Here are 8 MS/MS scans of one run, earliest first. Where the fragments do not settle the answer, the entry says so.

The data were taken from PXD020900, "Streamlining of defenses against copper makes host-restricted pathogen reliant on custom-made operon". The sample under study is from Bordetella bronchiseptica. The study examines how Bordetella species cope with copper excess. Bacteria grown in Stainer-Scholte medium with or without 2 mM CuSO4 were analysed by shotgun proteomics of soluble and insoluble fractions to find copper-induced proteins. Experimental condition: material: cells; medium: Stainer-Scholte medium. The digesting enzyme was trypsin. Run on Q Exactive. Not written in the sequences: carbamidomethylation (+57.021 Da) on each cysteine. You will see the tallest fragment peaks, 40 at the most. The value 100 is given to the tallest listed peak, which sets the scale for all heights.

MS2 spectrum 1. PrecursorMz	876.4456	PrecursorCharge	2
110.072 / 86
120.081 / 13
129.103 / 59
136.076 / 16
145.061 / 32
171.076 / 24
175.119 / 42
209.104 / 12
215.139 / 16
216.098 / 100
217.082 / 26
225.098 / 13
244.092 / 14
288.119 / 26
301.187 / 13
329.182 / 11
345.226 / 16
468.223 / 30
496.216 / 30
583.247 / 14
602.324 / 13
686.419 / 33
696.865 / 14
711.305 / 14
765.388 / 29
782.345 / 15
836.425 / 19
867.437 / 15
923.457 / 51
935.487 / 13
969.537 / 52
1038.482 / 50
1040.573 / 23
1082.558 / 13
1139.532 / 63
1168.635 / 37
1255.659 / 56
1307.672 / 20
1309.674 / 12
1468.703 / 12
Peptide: SEAAHSGAAPADLVELGR selected as M+1
Conf.: 0.99
Next best: none found
Peaks accounted for:
110.072 imm H
145.061 int. SG
175.119 y1
209.104 int. AH
216.098 int. SGA
217.082 b2
225.098 int. HS
288.119 b3
345.226 y3
468.223 a5
496.216 b5
583.247 b6
686.419 y6
696.865 y14++
711.305 b8
782.345 b9
969.537 y9
1040.573 y10
1168.635 y12
1255.659 y13

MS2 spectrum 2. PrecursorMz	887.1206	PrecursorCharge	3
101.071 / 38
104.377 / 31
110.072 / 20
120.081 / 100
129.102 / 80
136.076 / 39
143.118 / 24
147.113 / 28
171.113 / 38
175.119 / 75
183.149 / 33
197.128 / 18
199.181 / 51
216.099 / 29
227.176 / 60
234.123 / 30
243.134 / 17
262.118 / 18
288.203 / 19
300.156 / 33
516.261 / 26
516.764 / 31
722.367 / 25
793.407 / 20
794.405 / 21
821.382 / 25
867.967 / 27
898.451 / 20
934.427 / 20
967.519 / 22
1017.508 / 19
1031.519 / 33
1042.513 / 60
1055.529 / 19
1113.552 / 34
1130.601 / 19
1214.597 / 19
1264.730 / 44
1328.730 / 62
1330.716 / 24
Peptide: NKGAQAAQTFLVSQTAGSSTYGTTLR selected as M+1
Conf.: 0.90
Next best: none found
Peaks accounted for:
101.071 imm Q
120.081 imm F
136.076 imm Y
175.119 y1
216.099 int. AGS
288.203 y2
794.405 y7-NH3
898.451 y8
1017.508 b10
1042.513 y10
1113.552 y11
1130.601 b11
1214.597 y12

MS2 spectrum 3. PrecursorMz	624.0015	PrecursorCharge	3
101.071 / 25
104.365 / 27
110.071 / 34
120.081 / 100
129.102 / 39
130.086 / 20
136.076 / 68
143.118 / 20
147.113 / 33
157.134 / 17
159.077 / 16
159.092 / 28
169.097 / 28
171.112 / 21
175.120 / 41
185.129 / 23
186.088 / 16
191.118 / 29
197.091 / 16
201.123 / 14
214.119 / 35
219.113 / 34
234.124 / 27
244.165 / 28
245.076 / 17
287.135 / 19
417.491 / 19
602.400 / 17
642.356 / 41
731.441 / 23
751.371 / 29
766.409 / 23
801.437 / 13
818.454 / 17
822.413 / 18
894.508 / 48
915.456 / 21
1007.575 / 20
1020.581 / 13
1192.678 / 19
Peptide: VNNFTTGQIYESVLRK selected as M+1
Conf.: 0.90
Next best: none found
Peaks accounted for:
101.071 imm Q
120.081 imm F
129.102 y1-H2O
130.086 y1-NH3
136.076 imm Y
147.113 y1
197.091 b2-NH3
214.119 b2
287.135 int. TGQ
602.400 y5
731.441 y6
894.508 y7
1192.678 y10

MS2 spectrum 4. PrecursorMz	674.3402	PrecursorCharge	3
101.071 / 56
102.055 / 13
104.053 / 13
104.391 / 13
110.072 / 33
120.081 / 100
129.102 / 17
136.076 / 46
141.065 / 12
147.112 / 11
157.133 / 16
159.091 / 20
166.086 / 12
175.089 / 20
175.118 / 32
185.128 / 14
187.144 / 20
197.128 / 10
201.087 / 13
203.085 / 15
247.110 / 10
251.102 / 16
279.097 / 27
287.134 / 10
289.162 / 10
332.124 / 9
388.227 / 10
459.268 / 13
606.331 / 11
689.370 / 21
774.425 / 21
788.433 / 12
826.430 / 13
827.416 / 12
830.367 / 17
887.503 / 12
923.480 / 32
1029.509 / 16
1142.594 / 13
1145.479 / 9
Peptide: ASQLAEAAHID[Dehydrated]GTPAFAVGGR
Conf.: 0.35
Next best: none of these (0.65)
Peaks accounted for:
101.071 imm Q
102.055 imm E
110.072 imm H
120.081 imm F
141.065 b2-H2O
157.133 int. LA-CO
175.118 y1
185.128 int. LA
201.087 int. AE
287.134 b3
289.162 y3
388.227 y4
459.268 y5
606.331 y6
774.425 y8
1029.509 y11
1142.594 y12

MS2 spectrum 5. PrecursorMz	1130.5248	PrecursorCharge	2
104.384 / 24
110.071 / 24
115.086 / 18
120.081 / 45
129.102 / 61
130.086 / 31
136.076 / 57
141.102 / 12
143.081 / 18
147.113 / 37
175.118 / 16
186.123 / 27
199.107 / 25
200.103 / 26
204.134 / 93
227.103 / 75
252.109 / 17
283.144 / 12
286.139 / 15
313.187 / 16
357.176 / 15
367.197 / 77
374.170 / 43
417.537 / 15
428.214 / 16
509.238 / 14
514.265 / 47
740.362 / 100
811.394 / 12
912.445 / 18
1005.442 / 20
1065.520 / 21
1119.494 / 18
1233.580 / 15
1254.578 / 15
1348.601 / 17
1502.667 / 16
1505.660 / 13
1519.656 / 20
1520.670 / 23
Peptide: AAGLDYYNHNLDTAPEFYGK selected as M+1
Conf.: 0.98
Next best: none found
Peaks accounted for:
110.071 imm H
115.086 a2
120.081 imm F
129.102 y1-H2O
130.086 y1-NH3
136.076 imm Y
143.081 b2
147.113 y1
186.123 y2-H2O
199.107 int. PE-CO
200.103 b3
204.134 y2
227.103 int. PE
252.109 int. NH
286.139 int. GLD
313.187 b4
357.176 int. AGLD
367.197 y3
374.170 int. PEF
428.214 b5
514.265 y4
740.362 y6
811.394 y7
912.445 y8
1005.442 b9
1119.494 b10

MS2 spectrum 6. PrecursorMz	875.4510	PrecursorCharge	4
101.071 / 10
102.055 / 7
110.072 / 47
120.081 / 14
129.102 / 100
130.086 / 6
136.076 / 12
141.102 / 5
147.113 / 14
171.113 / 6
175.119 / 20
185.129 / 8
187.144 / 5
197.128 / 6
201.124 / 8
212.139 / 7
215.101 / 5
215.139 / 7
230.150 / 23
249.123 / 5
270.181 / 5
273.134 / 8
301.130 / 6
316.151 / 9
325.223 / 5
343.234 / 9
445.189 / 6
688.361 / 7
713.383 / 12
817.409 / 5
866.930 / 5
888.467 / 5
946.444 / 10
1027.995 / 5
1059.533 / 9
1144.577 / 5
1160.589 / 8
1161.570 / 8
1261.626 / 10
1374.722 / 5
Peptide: TKLSDIELDEAVKPSNSHSALTTLEENGQEIK selected as M+2
Conf.: 0.90
Next best: none found
Peaks accounted for:
101.071 imm Q
102.055 imm E
110.072 imm H
129.102 y1-H2O
130.086 y1-NH3
147.113 y1
171.113 int. AV
185.129 int. AL
187.144 int. LT-CO
197.128 int. LT-H2O
201.124 int. LS
212.139 b2-H2O
215.139 int. LT
230.150 b2
316.151 int. LSD
325.223 b3-H2O
343.234 b3
688.361 y6
713.383 b13-NH3++
817.409 y7
946.444 y8
1027.995 y19++
1059.533 y9
1144.577 b10
1160.589 y10
1261.626 y11
1374.722 y12

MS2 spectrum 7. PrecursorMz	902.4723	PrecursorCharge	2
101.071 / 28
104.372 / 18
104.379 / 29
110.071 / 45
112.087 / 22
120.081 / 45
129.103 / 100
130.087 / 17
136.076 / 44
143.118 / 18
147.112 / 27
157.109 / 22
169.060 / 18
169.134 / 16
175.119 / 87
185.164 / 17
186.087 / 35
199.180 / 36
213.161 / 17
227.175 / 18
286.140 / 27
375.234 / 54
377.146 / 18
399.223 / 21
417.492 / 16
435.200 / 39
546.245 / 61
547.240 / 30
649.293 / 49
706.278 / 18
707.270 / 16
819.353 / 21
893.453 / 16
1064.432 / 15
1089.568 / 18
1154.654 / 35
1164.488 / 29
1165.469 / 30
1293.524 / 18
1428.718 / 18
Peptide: RYDVDLAGVPAVGDSLR selected as M+1
Conf.: 0.70
Next best: none of these (0.30)
Peaks accounted for:
112.087 imm R-NH3
136.076 imm Y
157.109 y1-H2O
175.119 y1
375.234 y3
399.223 int. VDLA
435.200 b3
649.293 b5
893.453 precursor-NH3++
1154.654 y12
1428.718 b14

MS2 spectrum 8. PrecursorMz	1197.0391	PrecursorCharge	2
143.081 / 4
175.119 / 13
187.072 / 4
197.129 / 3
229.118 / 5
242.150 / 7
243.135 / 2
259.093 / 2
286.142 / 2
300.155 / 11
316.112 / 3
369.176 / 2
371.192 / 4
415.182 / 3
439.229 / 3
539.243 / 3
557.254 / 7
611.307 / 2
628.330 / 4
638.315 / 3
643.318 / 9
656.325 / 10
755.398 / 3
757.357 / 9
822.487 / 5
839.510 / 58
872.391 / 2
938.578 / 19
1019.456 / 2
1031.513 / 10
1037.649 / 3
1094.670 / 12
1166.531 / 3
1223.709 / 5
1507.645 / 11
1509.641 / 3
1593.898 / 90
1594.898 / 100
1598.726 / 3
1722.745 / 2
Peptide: GEIIEQNTPDEFFDNPQNER selected as M+1
Conf.: 0.90
Next best: none found
Peaks accounted for:
175.119 y1
187.072 b2
300.155 b3
643.318 y5
757.357 y6
872.391 y7
1019.456 y8
1166.531 y9
1507.645 y12
1722.745 y14